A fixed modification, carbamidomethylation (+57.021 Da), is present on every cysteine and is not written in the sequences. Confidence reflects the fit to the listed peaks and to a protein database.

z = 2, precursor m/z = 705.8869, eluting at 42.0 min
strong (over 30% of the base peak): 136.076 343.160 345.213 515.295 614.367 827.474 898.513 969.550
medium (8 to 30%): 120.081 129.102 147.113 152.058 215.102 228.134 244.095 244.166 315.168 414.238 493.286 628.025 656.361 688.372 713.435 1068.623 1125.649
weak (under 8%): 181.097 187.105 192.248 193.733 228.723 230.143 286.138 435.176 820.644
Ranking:
1. VDAGVAANVVPATAR (secure)
Calculated monoisotopic mass: 1409.7627 Da | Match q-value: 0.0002 | Protein: Probable carboxypeptidase AO090003000058 (AO090003000058, Q2UMC1) | Residues: 293-307 | Measured neutral mass: 1409.759 Da
Peak labels: {"187.11": "a2", "215.10": "b2", "228.13": "internal AGV", "244.10": "internal DAG", "286.14": "b3", "315.17": "a4", "343.16": "b4", "414.24": "y8++", "515.30": "y5", "614.37": "y6", "656.36": "y14++", "713.44": "y7", "827.47": "y8", "898.51": "y9", "969.55": "y10", "1068.62": "y11", "1125.65": "y12"}

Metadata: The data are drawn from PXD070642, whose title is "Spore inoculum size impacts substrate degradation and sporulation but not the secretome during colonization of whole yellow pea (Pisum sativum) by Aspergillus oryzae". Organisms in this study: Lathyrus oleraceus and Aspergillus oryzae RIB40. Aqueous extracts of colonized peas; SDC lysis, TCEP/CAA reduction-alkylation, Lys-C/trypsin digestion, C18 cleanup; nanoLC C18 85 min gradient, Orbitrap Exploris 480 DDA HCD, technical triplicates. Recorded for this sample: material: aqueous extract of colonized pea; time: 7 days; medium: whole yellow pea (solid-state fermentation). Cleaved with trypsin. Recorded on Orbitrap Exploris 480.